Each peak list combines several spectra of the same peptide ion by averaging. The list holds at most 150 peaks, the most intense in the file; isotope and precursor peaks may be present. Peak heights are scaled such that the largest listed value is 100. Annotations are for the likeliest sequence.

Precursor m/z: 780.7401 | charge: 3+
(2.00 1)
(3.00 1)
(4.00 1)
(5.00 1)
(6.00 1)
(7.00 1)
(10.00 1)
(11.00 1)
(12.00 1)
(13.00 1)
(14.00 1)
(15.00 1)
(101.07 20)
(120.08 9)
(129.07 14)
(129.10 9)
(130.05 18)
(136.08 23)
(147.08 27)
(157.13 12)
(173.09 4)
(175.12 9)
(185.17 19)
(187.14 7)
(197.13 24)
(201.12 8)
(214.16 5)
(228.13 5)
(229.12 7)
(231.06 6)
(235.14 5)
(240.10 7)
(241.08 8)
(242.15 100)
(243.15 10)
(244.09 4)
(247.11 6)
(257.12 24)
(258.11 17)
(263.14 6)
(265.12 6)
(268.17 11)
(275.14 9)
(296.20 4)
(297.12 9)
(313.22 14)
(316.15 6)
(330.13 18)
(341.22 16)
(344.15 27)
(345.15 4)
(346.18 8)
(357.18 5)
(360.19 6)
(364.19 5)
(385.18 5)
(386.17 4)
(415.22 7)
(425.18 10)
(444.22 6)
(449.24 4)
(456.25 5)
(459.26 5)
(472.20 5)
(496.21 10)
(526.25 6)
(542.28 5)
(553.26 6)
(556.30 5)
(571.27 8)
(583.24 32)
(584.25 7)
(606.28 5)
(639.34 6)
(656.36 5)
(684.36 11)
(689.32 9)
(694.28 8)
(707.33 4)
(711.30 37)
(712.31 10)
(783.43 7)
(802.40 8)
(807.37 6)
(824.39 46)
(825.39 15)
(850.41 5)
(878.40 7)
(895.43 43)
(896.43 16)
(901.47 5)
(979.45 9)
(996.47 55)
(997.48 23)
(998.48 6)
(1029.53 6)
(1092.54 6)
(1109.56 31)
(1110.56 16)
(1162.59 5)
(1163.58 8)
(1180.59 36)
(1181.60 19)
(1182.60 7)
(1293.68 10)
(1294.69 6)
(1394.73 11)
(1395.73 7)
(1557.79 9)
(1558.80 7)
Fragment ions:
297.12 y2
425.18 y3
496.21 y4
583.24 y5
711.30 y6
824.39 y7
895.43 y8
996.47 y9
1109.56 y10
1180.59 y11
1293.68 y12
1394.73 y13
1557.79 y14
129.07 b2
242.15 b3
341.22 b4
456.25 b5
571.27 b6
684.36 b7
783.43 b8
694.28 y6-NH3
807.37 y7-NH3
878.40 y8-NH3
979.45 y9-NH3
1162.59 y11-H2O
1163.58 y11-NH3
553.26 b6-H2O
1029.53 b10-H2O
101.07 a2
214.16 a3
313.22 a4
656.36 a7
173.09 int TA
201.12 int DI-CO
229.12 int DI
231.06 int DD
235.14 int VY-CO
247.11 int YT-H2O
257.12 int QQ
263.14 int VY
265.12 int YT
330.13 int VDD
344.15 int DDI
346.18 int VYT-H2O
364.19 int VYT
449.24 int YTIA
136.08 immonium Y
243.15 b3 M+1
345.15 int DDI M+1
584.25 y5 M+1
712.31 y6 M+1
825.39 y7 M+1
896.43 y8 M+1
997.48 y9 M+1
998.48 y9 M+2
1110.56 y10 M+1
1181.60 y11 M+1
1182.60 y11 M+2
1294.69 y12 M+1
1395.73 y13 M+1
1558.80 y14 M+1
Best match: GALVDDIVYTIALTAIQSAQQQ + a sodium ion in place of a proton (+21.982 Da) (site open) (confidence 99%)
Source protein: Phosphate acetyltransferase (pta, P0A9M8)
Residues: 693-714
Protein's organism: Escherichia coli

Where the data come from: Taxonomy: Escherichia coli. The method of fragmentation was HCD.